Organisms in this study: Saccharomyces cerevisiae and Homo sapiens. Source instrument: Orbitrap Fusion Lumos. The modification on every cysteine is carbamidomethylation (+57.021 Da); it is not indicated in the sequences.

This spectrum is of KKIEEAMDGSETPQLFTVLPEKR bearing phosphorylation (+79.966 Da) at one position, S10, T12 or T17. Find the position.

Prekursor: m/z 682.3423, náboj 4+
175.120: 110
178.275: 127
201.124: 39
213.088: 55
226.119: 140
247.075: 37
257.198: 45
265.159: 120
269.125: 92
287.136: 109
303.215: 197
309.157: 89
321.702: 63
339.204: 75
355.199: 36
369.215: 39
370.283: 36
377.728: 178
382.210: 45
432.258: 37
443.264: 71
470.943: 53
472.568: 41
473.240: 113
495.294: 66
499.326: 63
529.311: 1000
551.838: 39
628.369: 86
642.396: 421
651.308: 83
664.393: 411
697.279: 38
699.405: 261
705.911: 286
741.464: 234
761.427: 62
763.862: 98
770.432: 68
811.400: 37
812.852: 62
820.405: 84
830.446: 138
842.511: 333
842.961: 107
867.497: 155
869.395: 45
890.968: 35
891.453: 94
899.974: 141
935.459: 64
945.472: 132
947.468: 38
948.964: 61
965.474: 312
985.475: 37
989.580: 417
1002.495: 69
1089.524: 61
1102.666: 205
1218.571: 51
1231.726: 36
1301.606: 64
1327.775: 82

Modification site T12, peptide KKIEEAMDGSET[Phospho]PQLFTVLPEKR. The signal assigned to b10 at 1089.524 and b11 at 1218.571 is compatible with T12 and not with S10. Supporting ion data: y11^2 at 664.393, y7 at 842.511 and y8 at 989.580. Fit: T12, not T17.

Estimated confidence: 99%
Assigned peaks: [(175.120, "y1"), (201.124, "internal-TV"), (226.119, "internal-PQ"), (247.075, "internal-MD"), (257.198, "b2"), (265.159, "y4^2"), (303.215, "y2"), (321.702, "y5^2"), (339.204, "internal-PQL"), (355.199, "internal-PEK"), (370.283, "b3"), (432.258, "y3"), (443.264, "y11^3"), (473.240, "b8^2"), (495.294, "y8^2"), (499.326, "b4"), (529.311, "y4"), (551.838, "y9^2"), (628.369, "b5"), (642.396, "y5"), (651.308, "b12-H3PO4^2"), (664.393, "y11^2"), (699.405, "b6"), (705.911, "y12-H3PO4^2"), (741.464, "y6"), (763.862, "b14-H3PO4^2"), (770.432, "y13-H3PO4^2"), (812.852, "b14^2"), (820.405, "b15-H3PO4^2"), (830.446, "b7"), (842.511, "y7"), (869.395, "b15^2"), (891.453, "y15^2"), (899.974, "y16-H3PO4^2"), (945.472, "b8"), (948.964, "y16^2"), (985.475, "b9-NH3"), (989.580, "y8"), (1002.495, "b9"), (1089.524, "b10"), (1102.666, "y9"), (1218.571, "b11"), (1301.606, "b12-H3PO4"), (1327.775, "y11")]